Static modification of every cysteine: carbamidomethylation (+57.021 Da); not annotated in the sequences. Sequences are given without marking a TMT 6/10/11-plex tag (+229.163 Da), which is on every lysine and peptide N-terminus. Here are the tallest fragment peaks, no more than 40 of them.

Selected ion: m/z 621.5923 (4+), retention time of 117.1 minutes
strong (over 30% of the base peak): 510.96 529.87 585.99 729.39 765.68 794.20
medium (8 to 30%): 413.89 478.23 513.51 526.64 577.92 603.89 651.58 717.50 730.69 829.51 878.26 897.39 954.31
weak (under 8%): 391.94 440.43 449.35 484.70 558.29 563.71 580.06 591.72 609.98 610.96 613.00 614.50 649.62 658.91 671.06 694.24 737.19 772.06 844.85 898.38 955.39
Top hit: ITGLDPAGPMFEGADIHKR (confidence 0.99)
Molecular formula: C105[13C]8H181N27[15N]2O31S | Precursor mass error: -0.3 ppm | Explained intensity: 81% | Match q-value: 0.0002 | Taxon: Homo sapiens | Precursor neutral mass: 2482.340 Da | Residues the ladder does not order: I1-D5, A14-R19
Assignments: y6(2+) = 484.70 | y7(2+) = 513.51 | y8(2+) = 577.92 | y9(2+) = 651.58 | y11(2+) = 765.68 | y11(3+) = 510.96 | y12(3+) = 529.87 | y13(2+) = 829.51 | y14(2+) = 878.26 | y14(3+) = 585.99 | b5 = 729.39 | b6(2+) = 413.89 | b8 = 954.31 | b9(2+) = 526.64 | b10(2+) = 591.72 | y10(3+) or b8(2+) = 478.23 | y12(2+) or b14(2+) = 794.20 | y5 or b7 = 897.39 | b8+i = 955.39

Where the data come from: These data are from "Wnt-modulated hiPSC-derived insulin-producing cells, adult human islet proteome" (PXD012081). Origin (species): Homo sapiens. Conditions of this sample: run type: fraction series; material: hiPSC-derived pancreatic endocrine cells and adult pancreatic islets (mixed in TMT pool); extract: basic pH reversed-phase peptide fraction. The digesting enzyme was trypsin. Instrument: Orbitrap Fusion; fragmentation: CID. Expect fragment mass errors of up to 0.5 m/z.